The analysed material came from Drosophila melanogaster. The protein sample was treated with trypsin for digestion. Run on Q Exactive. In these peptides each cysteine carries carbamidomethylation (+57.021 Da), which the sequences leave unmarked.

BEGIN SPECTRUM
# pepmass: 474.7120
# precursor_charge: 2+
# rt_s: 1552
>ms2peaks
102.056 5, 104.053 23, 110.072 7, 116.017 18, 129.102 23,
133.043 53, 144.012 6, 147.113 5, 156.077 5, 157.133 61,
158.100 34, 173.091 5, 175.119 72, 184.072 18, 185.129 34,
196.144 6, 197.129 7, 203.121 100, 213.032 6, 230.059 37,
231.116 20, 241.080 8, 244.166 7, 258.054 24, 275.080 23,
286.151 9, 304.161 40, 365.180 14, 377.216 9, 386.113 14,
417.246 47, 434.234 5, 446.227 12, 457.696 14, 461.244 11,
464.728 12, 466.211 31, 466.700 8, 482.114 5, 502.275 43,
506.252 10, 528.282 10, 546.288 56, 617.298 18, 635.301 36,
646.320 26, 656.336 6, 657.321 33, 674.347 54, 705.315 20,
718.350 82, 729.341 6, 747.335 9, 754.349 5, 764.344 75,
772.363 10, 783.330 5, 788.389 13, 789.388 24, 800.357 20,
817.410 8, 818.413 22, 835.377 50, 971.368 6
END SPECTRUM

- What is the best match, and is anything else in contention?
  CNQELER, probability 99%

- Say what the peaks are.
  102.06 = imm E, 133.04 = a1, 175.12 = y1, 258.05 = b2-17, 275.08 = b2, 286.15 = y2-18, 304.16 = y2, 386.11 = b3-17, 417.25 = y3, 528.28 = y4-18, 546.29 = y4, 656.34 = y5-18, 657.32 = y5-17, 674.35 = y5, 788.39 = y6
Further peaks fit a co-eluting peptide: LAEEETTR [z=2] - 185.13 = b2, 377.22 = y3, 635.30 = y5, 764.34 = y6, 835.38 = y7